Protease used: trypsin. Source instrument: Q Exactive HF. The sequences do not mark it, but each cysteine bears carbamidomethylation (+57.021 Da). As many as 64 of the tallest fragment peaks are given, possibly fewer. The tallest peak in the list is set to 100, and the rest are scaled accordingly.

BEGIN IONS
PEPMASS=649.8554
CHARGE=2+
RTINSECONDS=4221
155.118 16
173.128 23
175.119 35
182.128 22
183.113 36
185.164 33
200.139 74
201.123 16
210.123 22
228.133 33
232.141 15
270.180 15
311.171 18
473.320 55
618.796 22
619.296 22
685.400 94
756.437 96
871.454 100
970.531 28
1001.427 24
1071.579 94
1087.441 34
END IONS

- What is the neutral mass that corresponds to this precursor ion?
  The m/z less the proton mass (1.00728), all multiplied by 2, is 1297.696 Da.

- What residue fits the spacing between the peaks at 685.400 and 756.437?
  Taking the difference yields 71.037, in agreement with alanine (A), residue mass 71.037.

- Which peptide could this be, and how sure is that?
    QVTVDAPDIKGR	99%

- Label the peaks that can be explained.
  internal-VT-CO (173.128) | y1 (175.119) | internal-VT-H2O (183.113) | a2 (200.139) | internal-VT (201.123) | b2-H2O (210.123) | b2 (228.133) | y2 (232.141) | b3-H2O (311.171) | y4 (473.320) | y6 (685.400) | y7 (756.437) | y8 (871.454) | y9 (970.531) | y10 (1071.579)

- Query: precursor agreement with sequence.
  By calculation the m/z is 649.8568, which means an error of -2.1 ppm.

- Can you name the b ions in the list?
  b2.

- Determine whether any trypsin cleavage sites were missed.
  1: after K10.